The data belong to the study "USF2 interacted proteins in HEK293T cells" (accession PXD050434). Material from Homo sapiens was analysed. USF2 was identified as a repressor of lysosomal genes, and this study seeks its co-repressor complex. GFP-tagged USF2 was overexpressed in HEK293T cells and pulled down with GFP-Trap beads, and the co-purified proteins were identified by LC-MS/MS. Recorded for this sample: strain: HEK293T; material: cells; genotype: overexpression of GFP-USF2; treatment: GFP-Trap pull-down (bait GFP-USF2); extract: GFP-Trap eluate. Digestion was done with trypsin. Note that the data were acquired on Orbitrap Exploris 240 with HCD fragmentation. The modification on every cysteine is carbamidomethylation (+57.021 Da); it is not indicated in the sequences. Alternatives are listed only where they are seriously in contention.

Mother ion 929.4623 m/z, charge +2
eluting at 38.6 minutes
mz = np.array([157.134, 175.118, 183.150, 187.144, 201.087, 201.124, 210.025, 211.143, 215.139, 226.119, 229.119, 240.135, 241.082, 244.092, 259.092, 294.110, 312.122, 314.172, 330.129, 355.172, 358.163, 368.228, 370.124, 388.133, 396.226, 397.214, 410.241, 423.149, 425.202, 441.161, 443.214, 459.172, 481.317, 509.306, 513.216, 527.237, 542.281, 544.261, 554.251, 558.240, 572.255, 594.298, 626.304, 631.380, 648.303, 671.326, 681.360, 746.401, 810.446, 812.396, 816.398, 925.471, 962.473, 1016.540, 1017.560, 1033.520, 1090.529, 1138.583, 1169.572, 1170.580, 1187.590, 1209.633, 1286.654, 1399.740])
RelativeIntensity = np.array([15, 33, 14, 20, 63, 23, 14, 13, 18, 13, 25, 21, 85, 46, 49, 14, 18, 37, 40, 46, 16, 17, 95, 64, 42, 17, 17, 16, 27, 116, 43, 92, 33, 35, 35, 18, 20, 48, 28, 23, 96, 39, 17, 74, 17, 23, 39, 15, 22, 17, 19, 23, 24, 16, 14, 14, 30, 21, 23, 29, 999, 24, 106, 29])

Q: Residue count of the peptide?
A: 17 residues in total.

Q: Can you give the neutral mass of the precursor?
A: 1856.910 Da, from (m/z − 1.00728) × 2.

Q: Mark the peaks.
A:
mz,ion
175.12,y1 +R
631.38,y5
746.40,y6 +D
962.47,y8 +SE
1033.52,y9 +A
1090.53,y10 +G
1187.59,y11 +P
594.30,y11++
1286.65,y12 +V
1399.74,y13 +L
259.09,b2 +EE
388.13,b3 +E
459.17,b4 +A
572.26,b5 +L
671.33,b6 +V
1169.57,y11-H2O
241.08,b2-H2O
370.12,b3-H2O
441.16,b4-H2O
554.25,b5-H2O
544.26,a5
187.14,int(TL-CO)
201.09,int(EA)
215.14,int(TL)
226.12,int(PGA)
314.17,int(EAL)
330.13,int(EEA)
443.21,int(EEAL)
1170.58,y11-H2O M+1

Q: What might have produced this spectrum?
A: EEEALVPGASEDTLLER
Confidence: 99%
Other possibilities: none in contention

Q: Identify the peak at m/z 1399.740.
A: The peak at m/z 1399.740 is y13: the last 13 residues (LVPGASEDTLLER), charge 1+.